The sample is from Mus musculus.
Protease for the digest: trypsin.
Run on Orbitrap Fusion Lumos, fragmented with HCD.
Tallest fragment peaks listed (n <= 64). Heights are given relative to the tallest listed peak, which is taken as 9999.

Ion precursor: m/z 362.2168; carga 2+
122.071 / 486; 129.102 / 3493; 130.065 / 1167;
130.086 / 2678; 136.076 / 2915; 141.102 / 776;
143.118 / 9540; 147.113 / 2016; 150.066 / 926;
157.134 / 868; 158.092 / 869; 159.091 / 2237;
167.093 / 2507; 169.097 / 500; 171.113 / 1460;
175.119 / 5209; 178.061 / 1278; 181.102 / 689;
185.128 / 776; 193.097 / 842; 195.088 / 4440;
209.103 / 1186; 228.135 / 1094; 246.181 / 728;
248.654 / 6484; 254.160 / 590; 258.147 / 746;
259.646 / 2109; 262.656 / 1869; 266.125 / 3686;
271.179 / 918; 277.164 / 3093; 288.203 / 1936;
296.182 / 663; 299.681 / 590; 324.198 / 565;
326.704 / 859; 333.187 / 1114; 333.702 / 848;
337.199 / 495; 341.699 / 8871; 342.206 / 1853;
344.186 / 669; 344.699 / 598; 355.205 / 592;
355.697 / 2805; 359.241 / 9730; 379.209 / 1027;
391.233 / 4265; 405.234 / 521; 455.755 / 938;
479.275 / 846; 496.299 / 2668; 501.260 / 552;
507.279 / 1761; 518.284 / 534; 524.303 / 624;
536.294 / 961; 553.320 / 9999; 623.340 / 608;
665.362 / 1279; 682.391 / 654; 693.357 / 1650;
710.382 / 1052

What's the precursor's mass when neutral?
722.419 Da = 2 × (m/z − 1.00728).

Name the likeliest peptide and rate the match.
1. GLGHAIR, 99%

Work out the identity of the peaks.
175.119 y(1), 288.203 y(2), 359.241 y(3), 496.299 y(4), 248.654 y(4)++, 553.320 y(5), 277.164 y(5)++, 333.702 y(6)++, 171.113 b(2), 228.135 b(3), 158.092 y(1)-NH3, 271.179 y(2)-NH3, 479.275 y(4)-NH3, 536.294 y(5)-NH3, 143.118 a(2), 157.134 int(AI-CO), 167.093 int(GH-CO), 185.128 int(AI), 195.088 int(GH), 209.103 int(HA), 266.125 int(GHA), 379.209 int(LGHA)

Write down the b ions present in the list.
b2 and b3.